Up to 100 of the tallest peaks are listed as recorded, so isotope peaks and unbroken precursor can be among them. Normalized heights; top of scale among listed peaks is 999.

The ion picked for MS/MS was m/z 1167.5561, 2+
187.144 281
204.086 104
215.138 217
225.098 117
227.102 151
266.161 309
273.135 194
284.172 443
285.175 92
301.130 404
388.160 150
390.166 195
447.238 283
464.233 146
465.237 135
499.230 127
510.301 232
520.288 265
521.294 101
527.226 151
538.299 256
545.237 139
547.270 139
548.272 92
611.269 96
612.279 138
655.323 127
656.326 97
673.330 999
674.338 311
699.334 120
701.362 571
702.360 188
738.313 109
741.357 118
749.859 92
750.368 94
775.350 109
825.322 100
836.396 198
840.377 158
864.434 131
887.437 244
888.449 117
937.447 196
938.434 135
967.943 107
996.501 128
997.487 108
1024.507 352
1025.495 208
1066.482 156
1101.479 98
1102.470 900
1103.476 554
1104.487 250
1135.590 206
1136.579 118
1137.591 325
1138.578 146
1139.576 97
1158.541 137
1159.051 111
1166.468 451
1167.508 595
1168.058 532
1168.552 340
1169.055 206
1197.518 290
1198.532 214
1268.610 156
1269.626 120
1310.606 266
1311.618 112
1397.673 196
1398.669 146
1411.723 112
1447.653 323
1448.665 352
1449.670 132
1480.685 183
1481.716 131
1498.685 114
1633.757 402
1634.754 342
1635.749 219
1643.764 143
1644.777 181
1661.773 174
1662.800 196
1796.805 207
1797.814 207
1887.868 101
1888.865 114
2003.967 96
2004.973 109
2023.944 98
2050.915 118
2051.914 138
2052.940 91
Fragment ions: 284.172 (y2); 447.238 (y3); 673.330 (y5); 836.396 (y6); 937.447 (y7); 1066.482 (y8); 1197.518 (y9); 1310.606 (y10); 1447.653 (y11); 1633.757 (y12); 1796.805 (y13); 215.138 (b2); 538.299 (b5); 701.362 (b6); 887.437 (b7); 1024.507 (b8); 1137.591 (b9); 1268.610 (b10); 1397.673 (b11); 699.334 (b11(2+)); 1498.685 (b12); 749.859 (b12(2+)); 1661.773 (b13); 1887.868 (b15); 2050.915 (b16); 266.161 (y2-H2O); 655.323 (y5-H2O); 520.288 (b5-H2O); 1480.685 (b12-H2O); 1643.764 (b13-H2O); 187.144 (a2); 510.301 (a5); 996.501 (a8); 1158.541 (p-H2O(2+)); 225.098 (int. SH); 227.102 (int. PE); 273.135 (int. HY-CO); 301.130 (int. HY); 388.160 (int. SHY); 390.166 (int. YPE); 527.226 (int. PEYH); 285.175 (y2+i); 521.294 (b5-H2O+i); 656.326 (y5-H2O+i); 674.338 (y5+i); 702.360 (b6+i); 750.368 (b12(2+)+i); 1159.051 (p-H2O(2+)+i); 1311.618 (y10+i); 1398.669 (b11+i); 1448.665 (y11+i); 1449.670 (y11+2i); 1634.754 (y12+i); 1635.749 (y12+2i); 1644.777 (b13-H2O+i); 1797.814 (y13+i); 1888.865 (b15+i); 2051.914 (b16+i)
ID: TIVSHYWHLMETYPEYHK, 99%
Chemical formula: C110H152N26O29S; Mass error: +1.6 ppm; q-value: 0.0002; From protein: Larval serum protein 2 (Lsp2, Q24388); Position in protein: 415-432; Neutral mass: 2333.098 Da; Residues whose order the peaks leave open: T1-I2, V3-H5, P14-E15, H17-K18

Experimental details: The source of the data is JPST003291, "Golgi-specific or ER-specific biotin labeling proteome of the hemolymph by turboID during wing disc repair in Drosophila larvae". Organism(s): Drosophila melanogaster. The sample: material: larval hemolymph; genotype: fat body Mgat2-V5-TurboID (Golgi-targeted); treatment: wing disc ablation. The enzyme used for digestion was trypsin. The mass spectrometer used was Q Exactive, with HCD as the fragmentation method.